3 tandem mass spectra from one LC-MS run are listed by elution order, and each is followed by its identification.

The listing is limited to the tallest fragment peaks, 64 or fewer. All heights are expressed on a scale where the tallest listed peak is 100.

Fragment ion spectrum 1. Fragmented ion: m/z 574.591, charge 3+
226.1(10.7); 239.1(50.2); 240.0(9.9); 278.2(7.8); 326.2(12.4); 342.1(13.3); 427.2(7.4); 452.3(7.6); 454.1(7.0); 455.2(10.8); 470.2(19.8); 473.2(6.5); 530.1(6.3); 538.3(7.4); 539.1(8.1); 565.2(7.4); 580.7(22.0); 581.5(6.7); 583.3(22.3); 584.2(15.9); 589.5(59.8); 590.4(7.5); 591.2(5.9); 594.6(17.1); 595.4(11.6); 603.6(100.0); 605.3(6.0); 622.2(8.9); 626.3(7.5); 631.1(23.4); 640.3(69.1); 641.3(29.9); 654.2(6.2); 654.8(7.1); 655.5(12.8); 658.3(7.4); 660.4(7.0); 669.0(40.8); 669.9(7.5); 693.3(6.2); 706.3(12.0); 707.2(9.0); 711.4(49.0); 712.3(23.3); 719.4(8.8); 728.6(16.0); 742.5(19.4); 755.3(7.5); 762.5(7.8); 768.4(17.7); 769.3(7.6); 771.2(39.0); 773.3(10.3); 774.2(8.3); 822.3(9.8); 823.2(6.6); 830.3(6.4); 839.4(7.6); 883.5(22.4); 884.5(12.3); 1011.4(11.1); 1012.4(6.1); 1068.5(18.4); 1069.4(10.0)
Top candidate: KPEDIGAGDQGHMFGY 0.99
Interpreted peaks: 226.1 = b2, 239.1 = y2, 452.3 = b4-H2O, 470.2 = b4, 565.2 = b5-H2O, 583.3 = b5, 603.6 = b12++, 640.3 = b6, 641.3 = b6 M+1, 654.2 = y5, 669.0 = b13++, 711.4 = b7 or y6, 742.5 = b14++, 768.4 = b8, 769.3 = b8 M+1, 771.2 = b15++, 822.3 = y7-NH3, 823.2 = y7-NH3 M+1, 839.4 = y7, 883.5 = b9, 884.5 = b9 M+1, 1011.4 = y9 or b10, 1068.5 = b11, 1069.4 = b11 M+1

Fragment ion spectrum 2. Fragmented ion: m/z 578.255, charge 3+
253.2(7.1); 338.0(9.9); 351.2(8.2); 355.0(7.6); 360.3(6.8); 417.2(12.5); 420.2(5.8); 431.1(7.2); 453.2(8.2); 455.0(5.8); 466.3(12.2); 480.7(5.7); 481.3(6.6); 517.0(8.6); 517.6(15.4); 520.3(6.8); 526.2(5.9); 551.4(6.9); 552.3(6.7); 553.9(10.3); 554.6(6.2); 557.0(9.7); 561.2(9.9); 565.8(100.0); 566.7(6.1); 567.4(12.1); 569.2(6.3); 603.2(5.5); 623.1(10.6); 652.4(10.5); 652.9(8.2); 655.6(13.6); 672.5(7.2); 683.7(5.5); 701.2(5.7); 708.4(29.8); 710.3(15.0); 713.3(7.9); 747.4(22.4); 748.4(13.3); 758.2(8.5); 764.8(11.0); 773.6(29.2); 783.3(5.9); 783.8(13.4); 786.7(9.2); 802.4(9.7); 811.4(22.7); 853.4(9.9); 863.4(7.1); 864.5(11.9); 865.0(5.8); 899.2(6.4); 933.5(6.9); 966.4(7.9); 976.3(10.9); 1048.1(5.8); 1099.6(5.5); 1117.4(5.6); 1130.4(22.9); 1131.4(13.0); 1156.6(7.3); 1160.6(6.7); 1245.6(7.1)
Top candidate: GEMGLDPGIDHMMAMK 0.99
Interpreted peaks: 517.6 = y9++, 565.8 = y10++, 603.2 = b6, 623.1 = y11++, 683.7 = b13-H2O++, 708.4 = y13++, 764.8 = y14-H2O++, 773.6 = y14++, 863.4 = y7, 976.3 = y8, 1130.4 = y10, 1131.4 = y10 M+1, 1245.6 = y11

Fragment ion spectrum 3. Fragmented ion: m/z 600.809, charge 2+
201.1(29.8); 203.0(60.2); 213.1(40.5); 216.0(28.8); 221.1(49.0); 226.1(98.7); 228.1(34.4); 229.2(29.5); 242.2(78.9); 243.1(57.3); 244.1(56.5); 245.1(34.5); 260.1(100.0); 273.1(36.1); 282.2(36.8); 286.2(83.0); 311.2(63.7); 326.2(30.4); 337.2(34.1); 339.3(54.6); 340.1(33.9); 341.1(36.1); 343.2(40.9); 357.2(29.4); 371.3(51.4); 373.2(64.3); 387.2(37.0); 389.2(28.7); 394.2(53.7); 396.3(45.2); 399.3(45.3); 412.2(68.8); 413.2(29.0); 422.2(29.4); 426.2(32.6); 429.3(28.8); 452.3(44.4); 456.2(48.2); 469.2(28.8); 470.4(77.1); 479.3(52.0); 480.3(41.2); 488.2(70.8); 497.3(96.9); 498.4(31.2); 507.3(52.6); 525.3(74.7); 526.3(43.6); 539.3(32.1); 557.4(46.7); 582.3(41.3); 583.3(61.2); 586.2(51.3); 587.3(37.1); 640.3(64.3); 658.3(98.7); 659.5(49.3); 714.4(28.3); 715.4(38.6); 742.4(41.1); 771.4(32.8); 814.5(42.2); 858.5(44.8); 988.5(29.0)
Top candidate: GEGPAIGIDLGTT 0.98
Interpreted peaks: 216.0 = a3, 221.1 = y2, 226.1 = b3-H2O, 341.1 = b4, 394.2 = b5-H2O, 412.2 = b5, 525.3 = b6, 582.3 = b7

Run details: Taxon: Arabidopsis thaliana. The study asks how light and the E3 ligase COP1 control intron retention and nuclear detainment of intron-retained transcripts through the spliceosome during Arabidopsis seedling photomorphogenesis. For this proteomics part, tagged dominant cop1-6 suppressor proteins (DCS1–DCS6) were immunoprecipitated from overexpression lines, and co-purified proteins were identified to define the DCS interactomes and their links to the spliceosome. Conditions of this sample: genotype: DCS5 overexpression (YFP tag); treatment: immunoprecipitation bait DCS5 (YFP tag). The peptides result from digestion with trypsin. Spectra from Orbitrap Fusion, fragmentation method HCD. MS2 resolution: low (0.5 m/z tolerance).